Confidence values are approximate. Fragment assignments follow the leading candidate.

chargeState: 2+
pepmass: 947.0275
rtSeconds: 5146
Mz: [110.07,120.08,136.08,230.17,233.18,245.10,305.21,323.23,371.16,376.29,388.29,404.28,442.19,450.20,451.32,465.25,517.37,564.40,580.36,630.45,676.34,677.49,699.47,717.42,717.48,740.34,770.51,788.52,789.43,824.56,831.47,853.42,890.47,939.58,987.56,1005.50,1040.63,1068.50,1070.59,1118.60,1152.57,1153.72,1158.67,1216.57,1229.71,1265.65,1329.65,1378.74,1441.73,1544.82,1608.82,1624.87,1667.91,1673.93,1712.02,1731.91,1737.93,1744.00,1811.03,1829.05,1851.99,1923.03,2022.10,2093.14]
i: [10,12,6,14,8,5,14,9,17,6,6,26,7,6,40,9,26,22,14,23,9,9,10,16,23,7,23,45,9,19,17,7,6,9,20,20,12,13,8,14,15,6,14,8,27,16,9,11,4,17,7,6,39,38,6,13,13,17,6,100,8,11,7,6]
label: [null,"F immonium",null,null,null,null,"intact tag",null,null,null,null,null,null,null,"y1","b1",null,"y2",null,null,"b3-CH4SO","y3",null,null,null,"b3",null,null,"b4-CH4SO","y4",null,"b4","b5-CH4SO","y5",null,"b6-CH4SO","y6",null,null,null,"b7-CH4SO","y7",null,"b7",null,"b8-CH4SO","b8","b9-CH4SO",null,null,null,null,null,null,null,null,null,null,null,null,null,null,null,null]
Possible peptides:
1. (+304.21)-C(+57.02)M(+15.99)QLTDFILK(+304.21) - high
Chemical formula: C72[13C]14H143N15[15N]4O23S2
Calculated mass: 1892.0397 Da
Explained intensity: 27%
Order taken from the database: M2-Q3

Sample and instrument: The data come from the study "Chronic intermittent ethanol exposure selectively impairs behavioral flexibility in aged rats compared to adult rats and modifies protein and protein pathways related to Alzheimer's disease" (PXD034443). The origin of the sample is Rattus norvegicus. Recorded for this sample: material: hippocampus; time: young adult (8 weeks old at start); tmt mix: ethanol gavage and water gavage rats; fraction: 11. The protease here was trypsin. The instrument was Q Exactive HF.